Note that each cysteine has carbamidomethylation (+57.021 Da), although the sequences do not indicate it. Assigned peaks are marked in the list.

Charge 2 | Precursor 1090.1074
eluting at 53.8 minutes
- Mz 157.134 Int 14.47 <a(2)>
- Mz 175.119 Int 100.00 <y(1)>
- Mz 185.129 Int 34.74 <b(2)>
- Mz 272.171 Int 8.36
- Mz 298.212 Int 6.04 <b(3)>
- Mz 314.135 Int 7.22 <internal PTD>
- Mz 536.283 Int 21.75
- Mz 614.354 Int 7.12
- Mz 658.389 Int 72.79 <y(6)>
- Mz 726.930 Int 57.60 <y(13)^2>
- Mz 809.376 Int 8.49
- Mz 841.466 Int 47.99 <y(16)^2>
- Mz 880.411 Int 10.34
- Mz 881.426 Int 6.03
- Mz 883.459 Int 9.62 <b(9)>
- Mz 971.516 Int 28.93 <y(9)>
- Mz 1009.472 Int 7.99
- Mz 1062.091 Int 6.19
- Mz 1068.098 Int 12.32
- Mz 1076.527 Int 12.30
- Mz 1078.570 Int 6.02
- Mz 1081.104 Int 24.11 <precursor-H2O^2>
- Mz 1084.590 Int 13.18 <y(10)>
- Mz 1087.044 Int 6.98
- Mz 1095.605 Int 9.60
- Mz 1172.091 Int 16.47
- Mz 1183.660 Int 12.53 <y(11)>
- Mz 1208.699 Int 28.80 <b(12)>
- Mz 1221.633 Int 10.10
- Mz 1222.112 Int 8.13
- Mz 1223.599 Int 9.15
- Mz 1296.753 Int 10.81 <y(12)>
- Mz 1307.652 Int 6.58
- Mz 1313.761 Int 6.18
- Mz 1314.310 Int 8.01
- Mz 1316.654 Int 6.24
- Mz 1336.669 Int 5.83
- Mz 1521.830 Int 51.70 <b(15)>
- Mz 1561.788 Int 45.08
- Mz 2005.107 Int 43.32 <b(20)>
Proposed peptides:
1. ALLAEGGDRIVLPTDVVVADR	99%
Mods: none | Formula: C95H163N27O31 | Mass error: -0.3 ppm | Share of listed intensity explained: 70% | Backbone bonds with an ion: 10 of 20 | Protein's organism: Frankia alni | Order not shown by the fragments: A1-L2, A4-E5, G6-D8, P13-D15, V16-D20

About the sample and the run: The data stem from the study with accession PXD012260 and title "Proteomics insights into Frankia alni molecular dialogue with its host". Organism(s): Frankia alni ACN14a. The proteins were cleaved with trypsin. The measurements were made on Q Exactive.